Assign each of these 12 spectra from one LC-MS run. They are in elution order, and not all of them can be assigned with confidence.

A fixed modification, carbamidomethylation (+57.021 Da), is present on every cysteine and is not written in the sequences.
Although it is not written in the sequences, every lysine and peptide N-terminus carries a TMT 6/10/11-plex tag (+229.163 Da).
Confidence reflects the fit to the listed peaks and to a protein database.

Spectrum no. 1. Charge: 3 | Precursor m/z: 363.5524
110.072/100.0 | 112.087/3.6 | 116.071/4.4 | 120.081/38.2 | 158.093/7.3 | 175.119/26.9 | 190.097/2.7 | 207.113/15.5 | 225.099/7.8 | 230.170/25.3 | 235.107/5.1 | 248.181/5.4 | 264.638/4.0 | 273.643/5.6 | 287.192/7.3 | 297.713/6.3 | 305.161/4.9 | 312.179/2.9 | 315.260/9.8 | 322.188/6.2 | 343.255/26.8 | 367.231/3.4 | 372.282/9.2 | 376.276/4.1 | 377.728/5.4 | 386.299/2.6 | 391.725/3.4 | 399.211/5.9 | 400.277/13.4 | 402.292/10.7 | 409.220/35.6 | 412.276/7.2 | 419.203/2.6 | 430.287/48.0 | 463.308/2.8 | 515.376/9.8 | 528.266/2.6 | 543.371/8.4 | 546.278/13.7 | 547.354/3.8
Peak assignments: 175.119 [y1] | 322.188 [y2] | 409.220 [y3] | 546.278 [y4] | 273.643 [y4^2] | 343.255 [b1] | 430.287 [b2] | 543.371 [b3] | 158.093 [y1-NH3] | 305.161 [y2-NH3] | 528.266 [y4-H2O] | 264.638 [y4-H2O^2] | 412.276 [b2-H2O] | 315.260 [a1] | 402.292 [a2] | 515.376 [a3] | 207.113 [int(SF-CO)] | 225.099 [int(HS)] | 235.107 [int(SF)] | 110.072 [imm H] | 112.087 [imm R-NH3] | 120.081 [imm F] | 230.170 [whole tag]
What it could be:
1) LSLHSFR, probability 0.99
Modifications: only the fixed ones | Elemental formula: C47[13C]4H82N13[15N]O12 | Protein: Uncharacterized protein C10orf105 (C10orf105, Q8TEF2)

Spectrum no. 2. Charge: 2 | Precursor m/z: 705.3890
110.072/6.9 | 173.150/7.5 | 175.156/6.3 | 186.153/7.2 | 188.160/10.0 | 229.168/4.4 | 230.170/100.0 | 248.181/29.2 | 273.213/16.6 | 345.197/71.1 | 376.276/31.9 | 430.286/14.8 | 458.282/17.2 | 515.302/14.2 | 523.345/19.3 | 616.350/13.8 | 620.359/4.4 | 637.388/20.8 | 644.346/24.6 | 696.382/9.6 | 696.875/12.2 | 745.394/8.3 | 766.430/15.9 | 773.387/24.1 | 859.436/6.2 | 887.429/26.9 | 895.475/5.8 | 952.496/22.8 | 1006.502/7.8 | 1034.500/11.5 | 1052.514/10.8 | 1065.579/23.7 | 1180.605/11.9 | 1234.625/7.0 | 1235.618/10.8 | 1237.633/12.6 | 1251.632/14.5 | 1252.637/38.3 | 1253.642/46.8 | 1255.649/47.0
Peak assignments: 376.276 [y1] | 523.345 [y2] | 637.388 [y3] | 766.430 [y4] | 895.475 [y5] | 952.496 [y6] | 1065.579 [y7] | 345.197 [b1] | 458.282 [b2] | 515.302 [b3] | 644.346 [b4] | 773.387 [b5] | 887.429 [b6] | 1034.500 [b7] | 620.359 [y3-NH3] | 430.286 [a2] | 616.350 [a4] | 745.394 [a5] | 859.436 [a6] | 1006.502 [a7] | 696.382 [prec-H2O^2] | 696.875 [prec-NH3^2] | 230.170 [whole tag]
What it could be:
1) DLGEENFK, probability 0.99
Modifications: only the fixed ones | Elemental formula: C57[13C]8H102N12[15N]2O20 | Protein: Albumin (ALB, P02768)

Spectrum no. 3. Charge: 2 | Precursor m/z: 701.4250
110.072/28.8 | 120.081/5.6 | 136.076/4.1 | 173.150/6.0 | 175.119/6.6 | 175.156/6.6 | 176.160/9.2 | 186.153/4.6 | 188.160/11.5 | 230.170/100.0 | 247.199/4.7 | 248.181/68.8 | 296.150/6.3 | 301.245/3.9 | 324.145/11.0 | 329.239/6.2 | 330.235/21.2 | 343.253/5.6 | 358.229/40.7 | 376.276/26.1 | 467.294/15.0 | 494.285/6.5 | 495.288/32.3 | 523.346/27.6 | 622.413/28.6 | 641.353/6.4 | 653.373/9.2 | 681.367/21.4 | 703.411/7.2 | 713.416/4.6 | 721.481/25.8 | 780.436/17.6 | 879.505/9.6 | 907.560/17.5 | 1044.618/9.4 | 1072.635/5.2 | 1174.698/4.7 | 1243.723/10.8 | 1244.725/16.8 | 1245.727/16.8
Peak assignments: 376.276 [y1] | 523.346 [y2] | 622.413 [y3] | 721.481 [y4] | 907.560 [y5] | 1044.618 [y6] | 358.229 [b1] | 495.288 [b2] | 681.367 [b3] | 780.436 [b4] | 879.505 [b5] | 330.235 [a1] | 467.294 [a2] | 653.373 [a3] | 296.150 [int(HW-CO)] | 324.145 [int(HW)] | 110.072 [imm H] | 120.081 [imm F] | 230.170 [whole tag]
What it could be:
1) QHWVVFK, probability 0.99
Modifications: only the fixed ones | Elemental formula: C63[13C]8H106N14[15N]2O13 | Protein: Fermitin family homolog 3 (FERMT3, Q86UX7)

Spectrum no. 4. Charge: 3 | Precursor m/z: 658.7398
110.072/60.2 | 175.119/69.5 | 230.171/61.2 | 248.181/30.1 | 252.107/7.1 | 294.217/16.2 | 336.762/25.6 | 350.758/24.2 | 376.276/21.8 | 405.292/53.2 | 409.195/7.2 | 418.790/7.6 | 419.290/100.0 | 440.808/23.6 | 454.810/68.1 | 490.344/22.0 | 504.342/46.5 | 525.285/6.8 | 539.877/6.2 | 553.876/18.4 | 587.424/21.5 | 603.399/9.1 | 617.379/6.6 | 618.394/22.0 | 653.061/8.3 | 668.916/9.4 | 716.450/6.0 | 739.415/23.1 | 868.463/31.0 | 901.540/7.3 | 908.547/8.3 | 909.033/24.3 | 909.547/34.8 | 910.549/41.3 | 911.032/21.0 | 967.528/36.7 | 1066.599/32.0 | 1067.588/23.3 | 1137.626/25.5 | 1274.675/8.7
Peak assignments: 175.119 [y1] | 525.285 [y4] | 739.415 [y6] | 868.463 [y7] | 967.528 [y8] | 1066.599 [y9] | 1137.626 [y10] | 1274.675 [y11] | 587.424 [b1] | 294.217 [b1^2] | 350.758 [b2^2] | 419.290 [b3^2] | 454.810 [b4^2] | 504.342 [b5^2] | 553.876 [b6^2] | 618.394 [b7^2] | 668.916 [b8^2] | 409.195 [y3-NH3] | 716.450 [b9-H2O^2] | 653.061 [prec-NH3^3] | 252.107 [int(NH)] | 110.072 [imm H] | 230.171 [whole tag]
What it could be:
1) KLHAVVETLVNHR, probability 0.99
Modifications: only the fixed ones | Elemental formula: C83[13C]8H154N24[15N]2O22 | Protein: Sorting nexin-1 (SNX1, Q13596)

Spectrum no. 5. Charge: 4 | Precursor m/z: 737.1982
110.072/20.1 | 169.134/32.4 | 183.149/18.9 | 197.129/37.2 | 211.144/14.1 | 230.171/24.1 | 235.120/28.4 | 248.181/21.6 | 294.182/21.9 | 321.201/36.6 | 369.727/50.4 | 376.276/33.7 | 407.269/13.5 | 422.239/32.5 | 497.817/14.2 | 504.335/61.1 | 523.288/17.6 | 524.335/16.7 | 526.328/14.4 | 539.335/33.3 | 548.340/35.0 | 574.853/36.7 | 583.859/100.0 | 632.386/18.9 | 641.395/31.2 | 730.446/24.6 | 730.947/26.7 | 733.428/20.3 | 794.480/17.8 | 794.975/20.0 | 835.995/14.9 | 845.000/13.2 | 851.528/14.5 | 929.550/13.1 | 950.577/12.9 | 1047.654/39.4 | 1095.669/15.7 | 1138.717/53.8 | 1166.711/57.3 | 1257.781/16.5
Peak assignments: 376.276 [y1] | 504.335 [y2] | 641.395 [y3] | 321.201 [y3^2] | 369.727 [y4^2] | 851.528 [y5] | 1047.654 [y7] | 524.335 [y7^2] | 1257.781 [y9] | 497.817 [b7^2] | 1095.669 [b8] | 548.340 [b8^2] | 1166.711 [b9] | 583.859 [b9^2] | 632.386 [b10^2] | 730.446 [b12^2] | 794.480 [b13^2] | 845.000 [b14^2] | 539.335 [b8-H2O^2] | 574.853 [b9-H2O^2] | 835.995 [b14-H2O^2] | 1138.717 [a9] | 169.134 [int(PV-CO)] | 183.149 [int(PI-CO)] | 197.129 [int(PV)] | 211.144 [int(PI)] | 235.120 [int(PH)] | 294.182 [int(PPV)] | 407.269 [int(PLPV)] | 422.239 [int(PPVQ)] | 523.288 [int(PPVQT)] | 110.072 [imm H] | 230.171 [whole tag] | 730.947 [b12^2 13C] | 794.975 [b13^2 13C]
What it could be:
1) RPIPISTTAPPVQTPLPVIPHQK, probability 0.99
Modifications: only the fixed ones | Elemental formula: C131[13C]8H231N33[15N]2O34 | Protein: LIM domain-binding protein 3 (LDB3, O75112)

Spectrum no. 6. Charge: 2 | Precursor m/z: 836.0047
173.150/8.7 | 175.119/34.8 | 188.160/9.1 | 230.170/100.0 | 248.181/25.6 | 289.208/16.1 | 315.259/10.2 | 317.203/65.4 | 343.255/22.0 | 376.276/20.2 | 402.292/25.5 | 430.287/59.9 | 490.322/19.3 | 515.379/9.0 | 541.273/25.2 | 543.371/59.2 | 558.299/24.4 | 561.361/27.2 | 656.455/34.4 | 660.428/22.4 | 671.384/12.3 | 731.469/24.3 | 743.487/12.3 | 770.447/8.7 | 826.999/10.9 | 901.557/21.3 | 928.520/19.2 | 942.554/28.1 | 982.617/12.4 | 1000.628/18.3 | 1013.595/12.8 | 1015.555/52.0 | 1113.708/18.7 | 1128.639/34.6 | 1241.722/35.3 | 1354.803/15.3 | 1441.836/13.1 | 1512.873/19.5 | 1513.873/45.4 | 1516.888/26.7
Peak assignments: 175.119 [y1] | 558.299 [y5] | 671.384 [y6] | 770.447 [y7] | 928.520 [y9] | 1015.555 [y10] | 1128.639 [y11] | 1241.722 [y12] | 1354.803 [y13] | 317.203 [b1] | 430.287 [b2] | 543.371 [b3] | 656.455 [b4] | 743.487 [b5] | 901.557 [b7] | 1000.628 [b8] | 1113.708 [b9] | 541.273 [y5-NH3] | 982.617 [b8-H2O] | 289.208 [a1] | 402.292 [a2] | 515.379 [a3] | 826.999 [prec-H2O^2] | 230.170 [whole tag]
What it could be:
1) SIILSGTVLPSAQR, probability 0.50
2) SILLSGTVLPSAQR, probability 0.50
The I/L forms fit the peaks equally well.

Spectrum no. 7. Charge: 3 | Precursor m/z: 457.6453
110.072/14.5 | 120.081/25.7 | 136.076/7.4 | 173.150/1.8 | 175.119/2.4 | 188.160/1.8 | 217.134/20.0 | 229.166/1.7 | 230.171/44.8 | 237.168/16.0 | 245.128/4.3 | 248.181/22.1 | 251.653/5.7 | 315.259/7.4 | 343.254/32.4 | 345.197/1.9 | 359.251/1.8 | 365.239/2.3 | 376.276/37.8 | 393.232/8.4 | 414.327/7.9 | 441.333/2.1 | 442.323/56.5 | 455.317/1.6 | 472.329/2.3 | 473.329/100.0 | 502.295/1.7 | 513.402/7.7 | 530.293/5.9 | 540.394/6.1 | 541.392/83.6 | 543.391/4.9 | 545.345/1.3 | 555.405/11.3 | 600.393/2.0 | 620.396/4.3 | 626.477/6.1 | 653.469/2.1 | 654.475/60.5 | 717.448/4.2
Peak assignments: 376.276 [y1] | 473.329 [y2] | 237.168 [y2^2] | 620.396 [y3] | 717.448 [y4] | 343.254 [b1] | 442.323 [b2] | 541.392 [b3] | 654.475 [b4] | 359.251 [y1-NH3] | 455.317 [y2-H2O] | 315.259 [a1] | 414.327 [a2] | 513.402 [a3] | 626.477 [a4] | 217.134 [int(PF-CO)] | 245.128 [int(PF)] | 120.081 [imm F] | 230.171 [whole tag]
What it could be:
1) LVVLPFPK, probability 0.99
Modifications: only the fixed ones | Elemental formula: C63[13C]8H117N11[15N]2O13 | Protein: Fetuin-B (FETUB, Q9UGM5)

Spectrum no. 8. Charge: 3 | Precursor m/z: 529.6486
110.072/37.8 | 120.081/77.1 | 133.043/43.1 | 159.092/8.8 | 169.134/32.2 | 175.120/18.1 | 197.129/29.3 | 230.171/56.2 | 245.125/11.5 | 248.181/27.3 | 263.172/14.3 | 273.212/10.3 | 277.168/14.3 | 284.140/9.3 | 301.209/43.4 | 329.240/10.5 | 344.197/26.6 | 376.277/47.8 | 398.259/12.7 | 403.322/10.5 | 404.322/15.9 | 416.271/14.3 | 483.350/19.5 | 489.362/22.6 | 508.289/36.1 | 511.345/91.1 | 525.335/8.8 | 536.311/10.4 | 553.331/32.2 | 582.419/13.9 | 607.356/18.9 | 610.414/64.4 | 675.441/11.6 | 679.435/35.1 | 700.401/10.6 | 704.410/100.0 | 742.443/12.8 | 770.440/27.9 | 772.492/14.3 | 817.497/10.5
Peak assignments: 175.120 [y1] | 508.289 [y4] | 607.356 [y5] | 704.410 [y6] | 817.497 [y7] | 301.209 [b1] | 398.259 [b2] | 511.345 [b3] | 610.414 [b4] | 770.440 [b5] | 245.125 [y2-NH3] | 344.197 [y3-NH3] | 273.212 [a1] | 483.350 [a3] | 582.419 [a4] | 169.134 [int(PV-CO)] | 197.129 [int(PV)] | 120.081 [imm F] | 133.043 [imm C(cam)] | 230.171 [whole tag]
What it could be:
1) APLVCLPVFVSR, probability 0.99
Modifications: only the fixed ones | Elemental formula: C71[13C]4H124N17[15N]O17S | Protein: Ester hydrolase C11orf54 (C11orf54, Q9H0W9)

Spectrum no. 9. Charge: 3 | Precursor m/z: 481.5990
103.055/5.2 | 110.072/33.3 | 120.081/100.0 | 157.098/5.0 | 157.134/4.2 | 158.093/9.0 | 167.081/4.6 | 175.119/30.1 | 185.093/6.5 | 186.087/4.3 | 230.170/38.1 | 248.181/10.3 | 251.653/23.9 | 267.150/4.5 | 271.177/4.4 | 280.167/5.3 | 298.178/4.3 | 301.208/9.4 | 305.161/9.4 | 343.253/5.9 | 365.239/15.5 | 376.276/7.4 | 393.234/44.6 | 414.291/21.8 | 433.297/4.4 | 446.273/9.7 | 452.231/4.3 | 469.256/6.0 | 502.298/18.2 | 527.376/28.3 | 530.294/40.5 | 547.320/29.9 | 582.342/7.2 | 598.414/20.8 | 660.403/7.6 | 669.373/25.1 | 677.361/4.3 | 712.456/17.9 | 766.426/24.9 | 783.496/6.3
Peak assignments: 175.119 [y1] | 469.256 [y3] | 582.342 [y4] | 669.373 [y5] | 766.426 [y6] | 393.234 [b1] | 530.294 [b2] | 677.361 [b3] | 158.093 [y1-NH3] | 305.161 [y2-NH3] | 452.231 [y3-NH3] | 365.239 [a1] | 502.298 [a2] | 157.098 [int(PS-CO)] | 167.081 [int(PS-H2O)] | 185.093 [int(PS)] | 280.167 [int(PSL-H2O)] | 298.178 [int(PSL)] | 110.072 [imm H] | 120.081 [imm F] | 230.170 [whole tag]
What it could be:
1) YHFPSLFFR, probability 0.99
Modifications: only the fixed ones | Elemental formula: C70[13C]4H100N15[15N]O14 | Protein: Collagen alpha-1(XVIII) chain (COL18A1, P39060)

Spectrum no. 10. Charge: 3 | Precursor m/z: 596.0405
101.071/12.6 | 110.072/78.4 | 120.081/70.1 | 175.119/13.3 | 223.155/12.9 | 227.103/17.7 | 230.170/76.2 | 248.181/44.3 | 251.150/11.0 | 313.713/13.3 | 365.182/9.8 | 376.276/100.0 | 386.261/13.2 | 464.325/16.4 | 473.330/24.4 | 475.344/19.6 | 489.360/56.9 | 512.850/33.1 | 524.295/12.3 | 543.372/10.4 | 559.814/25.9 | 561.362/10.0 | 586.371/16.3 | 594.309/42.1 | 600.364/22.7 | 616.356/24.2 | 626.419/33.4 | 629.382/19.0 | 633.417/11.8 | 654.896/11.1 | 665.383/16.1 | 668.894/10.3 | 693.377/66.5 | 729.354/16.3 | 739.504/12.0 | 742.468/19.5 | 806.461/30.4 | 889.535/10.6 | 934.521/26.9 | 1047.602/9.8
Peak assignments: 376.276 [y1] | 489.360 [y2] | 626.419 [y3] | 313.713 [y3^2] | 739.504 [y4] | 594.309 [b3] | 693.377 [b4] | 806.461 [b5] | 934.521 [b6] | 1047.602 [b7] | 665.383 [a4] | 223.155 [int(LH-CO)] | 251.150 [int(LH)] | 101.071 [imm Q] | 110.072 [imm H] | 230.170 [whole tag]
What it could be:
1) YSNVIQLLHIK, probability 0.99
Modifications: only the fixed ones | Elemental formula: C78[13C]8H142N18[15N]2O20 | Protein: Inositol 1,4,5-trisphosphate-gated calcium channel ITPR2 (ITPR2, Q14571)

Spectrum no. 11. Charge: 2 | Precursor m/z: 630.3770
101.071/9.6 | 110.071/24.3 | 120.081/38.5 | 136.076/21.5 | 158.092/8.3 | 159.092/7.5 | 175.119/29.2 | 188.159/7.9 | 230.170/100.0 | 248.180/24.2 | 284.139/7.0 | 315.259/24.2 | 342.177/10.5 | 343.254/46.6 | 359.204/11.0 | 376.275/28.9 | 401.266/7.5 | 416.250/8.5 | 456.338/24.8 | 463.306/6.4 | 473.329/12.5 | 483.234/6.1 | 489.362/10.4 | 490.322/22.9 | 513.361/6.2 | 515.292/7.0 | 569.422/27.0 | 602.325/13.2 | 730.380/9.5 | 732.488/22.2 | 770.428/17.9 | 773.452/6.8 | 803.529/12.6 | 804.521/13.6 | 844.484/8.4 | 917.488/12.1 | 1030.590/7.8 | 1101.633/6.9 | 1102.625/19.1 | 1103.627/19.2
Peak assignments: 175.119 [y1] | 770.428 [y6] | 917.488 [y7] | 343.254 [b1] | 490.322 [b2] | 773.452 [b4] | 844.484 [b5] | 158.092 [y1-NH3] | 315.259 [a1] | 483.234 [int(PWAQ)] | 101.071 [imm Q] | 120.081 [imm F] | 159.092 [imm W] | 230.170 [whole tag]
What it could be:
1) LFPWAQIR, probability 0.99
Modifications: only the fixed ones | Elemental formula: C59[13C]4H95N14[15N]O12 | Protein: Leucyl-cystinyl aminopeptidase (LNPEP, Q9UIQ6)
Probably mixed in: LLIYAASSLQSGVPSR (3+, m/z 631.03): 359.204 [y3] | 456.338 [b2] | 515.292 [y5] | 569.422 [b3] | 602.325 [y6] | 730.380 [y7] | 732.488 [b4]

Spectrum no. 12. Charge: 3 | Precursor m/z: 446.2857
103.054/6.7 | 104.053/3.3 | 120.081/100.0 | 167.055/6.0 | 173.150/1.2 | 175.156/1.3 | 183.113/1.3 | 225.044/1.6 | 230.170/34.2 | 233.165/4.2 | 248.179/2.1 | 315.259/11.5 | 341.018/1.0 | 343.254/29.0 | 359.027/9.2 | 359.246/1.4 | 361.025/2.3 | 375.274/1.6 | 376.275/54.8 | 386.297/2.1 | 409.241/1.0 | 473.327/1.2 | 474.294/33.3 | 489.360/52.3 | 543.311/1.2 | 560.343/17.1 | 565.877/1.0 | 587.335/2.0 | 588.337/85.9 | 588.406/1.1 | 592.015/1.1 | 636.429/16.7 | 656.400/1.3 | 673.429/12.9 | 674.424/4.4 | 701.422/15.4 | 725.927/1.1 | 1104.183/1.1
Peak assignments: 376.275 [y1] | 489.360 [y2] | 636.429 [y3] | 343.254 [b1] | 474.294 [b2] | 588.337 [b3] | 701.422 [b4] | 359.246 [y1-NH3] | 315.259 [a1] | 560.343 [a3] | 673.429 [a4] | 104.053 [imm M] | 120.081 [imm F] | 230.170 [whole tag]
What it could be:
1) LMNIFLK, probability 0.98
Modifications: only the fixed ones | Elemental formula: C58[13C]8H111N11[15N]2O13S | Protein: Complement C3 (C3, P01024)

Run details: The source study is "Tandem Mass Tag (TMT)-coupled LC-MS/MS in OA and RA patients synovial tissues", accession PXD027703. Species: Homo sapiens. Experimental condition: run type: fraction series; material: synovial tissue; mixed groups: rheumatoid arthritis pools and osteoarthritis pools; extract: high pH reversed-phase peptide fraction. Digestion was done with trypsin. Instrument: Q Exactive, HCD.